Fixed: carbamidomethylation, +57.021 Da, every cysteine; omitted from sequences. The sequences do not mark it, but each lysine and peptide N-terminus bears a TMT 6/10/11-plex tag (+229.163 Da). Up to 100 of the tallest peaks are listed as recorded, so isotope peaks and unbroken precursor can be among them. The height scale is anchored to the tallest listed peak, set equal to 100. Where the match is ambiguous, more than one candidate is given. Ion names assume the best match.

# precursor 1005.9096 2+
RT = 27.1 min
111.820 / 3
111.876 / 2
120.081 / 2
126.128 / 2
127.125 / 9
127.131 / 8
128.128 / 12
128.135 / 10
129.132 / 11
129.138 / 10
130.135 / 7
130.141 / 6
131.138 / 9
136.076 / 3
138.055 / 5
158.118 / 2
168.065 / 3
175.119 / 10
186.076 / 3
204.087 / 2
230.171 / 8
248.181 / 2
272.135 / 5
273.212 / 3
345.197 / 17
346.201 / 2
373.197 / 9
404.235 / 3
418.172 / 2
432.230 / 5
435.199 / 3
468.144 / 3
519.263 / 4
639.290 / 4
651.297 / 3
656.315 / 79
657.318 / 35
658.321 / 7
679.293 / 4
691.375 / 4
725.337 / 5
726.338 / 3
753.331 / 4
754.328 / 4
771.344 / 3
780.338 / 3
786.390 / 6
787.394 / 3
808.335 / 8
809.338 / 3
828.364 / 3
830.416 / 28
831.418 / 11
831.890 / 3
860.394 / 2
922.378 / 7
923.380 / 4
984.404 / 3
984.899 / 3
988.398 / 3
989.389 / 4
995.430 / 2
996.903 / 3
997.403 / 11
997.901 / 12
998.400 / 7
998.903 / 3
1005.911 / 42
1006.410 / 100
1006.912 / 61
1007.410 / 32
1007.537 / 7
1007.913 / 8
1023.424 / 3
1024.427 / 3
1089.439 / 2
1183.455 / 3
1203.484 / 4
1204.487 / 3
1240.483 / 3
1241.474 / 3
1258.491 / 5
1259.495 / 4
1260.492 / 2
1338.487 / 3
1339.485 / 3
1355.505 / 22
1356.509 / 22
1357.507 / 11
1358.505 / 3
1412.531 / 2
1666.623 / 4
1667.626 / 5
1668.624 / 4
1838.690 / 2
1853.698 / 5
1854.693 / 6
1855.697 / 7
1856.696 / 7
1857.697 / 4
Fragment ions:
175.119	y(1)
656.315	y(5)
771.344	y(6)
828.364	y(7)
988.398	y(8)
1089.439	y(9)
1203.484	y(10)
1666.623	y(14)
345.197	b(1)
432.230	b(2)
519.263	b(3)
679.293	b(4)
808.335	b(5)
922.378	b(6)
1023.424	b(7)
1183.455	b(8)
1240.483	b(9)
1355.505	b(10)
1412.531	b(11)
272.135	y(2)-NH3
435.199	y(3)-NH3
639.290	y(5)-NH3
1338.487	b(10)-NH3
404.235	a(2)
651.297	a(4)
780.338	a(5)
995.430	a(7)
996.903	precursor-H2O++
997.403	precursor-NH3++
1005.911	precursor++
120.081	immonium F
136.076	immonium Y
230.171	intact tag
126.128	reporter ion
127.125	reporter ion
127.131	reporter ion
128.128	reporter ion
128.135	reporter ion
129.132	reporter ion
129.138	reporter ion
130.135	reporter ion
130.141	reporter ion
131.138	reporter ion
346.201	b(1) isotope
657.318	y(5) isotope
658.321	y(5) 2nd isotope
809.338	b(5) isotope
923.380	b(6) isotope
997.901	precursor-NH3++ isotope
998.400	precursor-NH3++ 2nd isotope
998.903	precursor-NH3++ 3rd isotope
1024.427	b(7) isotope
1204.487	y(10) isotope
1339.485	b(10)-NH3 isotope
1356.509	b(10) isotope
1357.507	b(10) 2nd isotope
1358.505	b(10) 3rd isotope
1667.626	y(14) isotope
1668.624	y(14) 2nd isotope
Call: DSSCENTCGN(deam)GFYNR
Assignment confidence: 0.99
Molecular formula: C77[13C]4H120N23[15N]O32S2; Precursor error: +0.0 ppm; Share of listed intensity explained: 57%; Cleavages seen: 12 of 14; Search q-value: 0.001; Neutral mass: 2009.805 Da; Order not shown by the fragments: F12-N14

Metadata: The biological source of the sample is Mus musculus. Plasma from pre-diabetic NOD mice (a type 1 diabetes model) was profiled as whole depleted plasma and as plasma-derived extracellular vesicle fractions. The aim was to test whether parallel analysis increases proteome depth and helps find tissue-enriched proteins. Conditions of this sample: strain: NOD; fraction: HiRIEF fraction 01. The peptides result from digestion with trypsin. The mass spectrometer used was Q Exactive HF, with HCD as the fragmentation method.